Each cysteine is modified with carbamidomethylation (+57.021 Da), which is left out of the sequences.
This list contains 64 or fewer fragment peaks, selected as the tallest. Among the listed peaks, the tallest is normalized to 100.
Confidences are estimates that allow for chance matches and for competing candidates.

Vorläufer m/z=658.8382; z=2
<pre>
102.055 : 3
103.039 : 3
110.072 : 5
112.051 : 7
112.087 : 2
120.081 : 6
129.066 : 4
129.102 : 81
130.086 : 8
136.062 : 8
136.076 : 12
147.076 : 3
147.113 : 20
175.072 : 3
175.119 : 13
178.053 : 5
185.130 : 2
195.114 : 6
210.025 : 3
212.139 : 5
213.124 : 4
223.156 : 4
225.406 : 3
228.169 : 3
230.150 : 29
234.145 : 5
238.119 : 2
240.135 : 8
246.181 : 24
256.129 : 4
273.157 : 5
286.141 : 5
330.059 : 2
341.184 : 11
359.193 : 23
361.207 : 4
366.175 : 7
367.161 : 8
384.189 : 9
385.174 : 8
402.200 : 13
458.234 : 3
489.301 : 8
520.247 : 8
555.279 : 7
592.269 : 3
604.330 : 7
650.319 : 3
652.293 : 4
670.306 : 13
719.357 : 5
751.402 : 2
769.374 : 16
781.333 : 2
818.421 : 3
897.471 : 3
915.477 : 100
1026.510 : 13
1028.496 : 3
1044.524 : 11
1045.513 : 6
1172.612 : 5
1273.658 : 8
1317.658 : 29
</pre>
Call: [Carbamyl]-TKEPVDDKDVK
ID confidence: good, 90%
Modifications: carbamylation on the N-terminus; Formula: C55H93N15O22; Calculated monoisotopic mass: 1315.6620 Da; Precursor error: -0.1 ppm; Share of listed intensity explained: 56%; Backbone bonds with an ion: 10 of 10; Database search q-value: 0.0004; From protein: Fatty acid synthase subunit alpha (FAS2, P19097); Protein positions: 1080-1090; Neutral mass: 1315.662 Da
Fragment assignments: {"147.113": "y1 +K", "246.181": "y2 +V", "361.207": "y3 +D", "489.301": "y4 +K", "604.330": "y5 +D", "719.357": "y6 +D", "818.421": "y7 +V", "915.477": "y8 +P", "1044.524": "y9 +E", "1172.612": "y10 +K", "273.157": "b2 +[Carbamyl]-TK", "402.200": "b3 +E", "129.102": "y1-H2O", "130.086": "y1-NH3", "228.169": "y2-H2O", "897.471": "y8-H2O", "1026.510": "y9-H2O", "256.129": "b2-NH3", "384.189": "b3-H2O", "385.174": "b3-NH3", "650.319": "prec-NH3²⁺", "555.279": "internal PVDDK", "670.306": "internal PVDDKD", "102.055": "immonium E"}

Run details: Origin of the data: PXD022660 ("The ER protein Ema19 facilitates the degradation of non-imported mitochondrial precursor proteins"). The study's record names Chlamydomonas reinhardtii and Saccharomyces cerevisiae. Sample conditions: material: cell lysate; medium: full medium with 2% glucose; extract: GFP-Trap co-immunoprecipitation, on-bead tryptic digest. The digestion used trypsin. MS instrument: Q Exactive HF. Fragment peaks have been charge-reduced to 1+ wherever their charge could be determined.